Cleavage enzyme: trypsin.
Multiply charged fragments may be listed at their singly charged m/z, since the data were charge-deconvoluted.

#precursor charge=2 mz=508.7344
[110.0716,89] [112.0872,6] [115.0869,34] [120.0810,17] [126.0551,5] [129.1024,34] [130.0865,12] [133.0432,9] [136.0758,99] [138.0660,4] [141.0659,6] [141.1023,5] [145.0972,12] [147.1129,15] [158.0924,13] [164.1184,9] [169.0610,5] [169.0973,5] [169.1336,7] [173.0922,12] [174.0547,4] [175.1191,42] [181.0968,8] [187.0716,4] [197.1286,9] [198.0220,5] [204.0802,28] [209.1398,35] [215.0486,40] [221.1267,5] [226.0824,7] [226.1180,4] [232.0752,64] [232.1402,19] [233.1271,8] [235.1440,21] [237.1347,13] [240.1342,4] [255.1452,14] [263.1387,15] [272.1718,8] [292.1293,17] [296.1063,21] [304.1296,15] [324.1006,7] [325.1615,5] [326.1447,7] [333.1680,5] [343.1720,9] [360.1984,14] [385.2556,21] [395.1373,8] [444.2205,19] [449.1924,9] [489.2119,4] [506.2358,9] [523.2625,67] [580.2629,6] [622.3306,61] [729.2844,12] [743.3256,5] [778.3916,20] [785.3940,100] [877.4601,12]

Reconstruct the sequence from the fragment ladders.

Precursor m/z 508.7344 at 2+ works out to 1015.454 Da neutral mass.

Beginning at water plus a proton (19.018), read the y ions from the C-terminus:
y1 175.1191: +156.1013 = R
y2 232.1402: +57.0211 = G
y3 360.1984: +128.0582 = Q
y4 523.2625: +163.0641 = Y
y5 622.3306: +99.0681 = V
y6 785.3940: +163.0634 = Y
Gap between the last y ion and the whole peptide (MH+): 231.07 = tentatively A + C(+57.02), order unknown

Beginning at a proton (1.007), read the b ions from the N-terminus:
b2 232.0752: +231.0679 = tentatively A + C(+57.02), order unknown
b3 395.1373: +163.0621 = Y

Together the steps give {231.0679}YVYQGR, with each open stretch written as its mass.

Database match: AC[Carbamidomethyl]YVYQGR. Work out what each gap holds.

231.0679 Da is AC[Carbamidomethyl], whose residues add up to 231.068.
The peptide's calculated mass is 1015.455 Da.

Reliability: very high, 99%
Peak identities:
175.1191,y1
232.1402,y2
360.1984,y3
523.2625,y4
622.3306,y5
785.3940,y6
232.0752,b2
395.1373,b3
158.0924,y1-17
343.1720,y3-17
506.2358,y4-17
204.0802,a2
235.1440,internal YV-28
263.1387,internal YV
292.1293,internal YQ
296.1063,internal C[Carbamidomethyl]Y-28
324.1006,internal C[Carbamidomethyl]Y
112.0872,imm. R-17
133.0432,imm. C(cam)
136.0758,imm. Y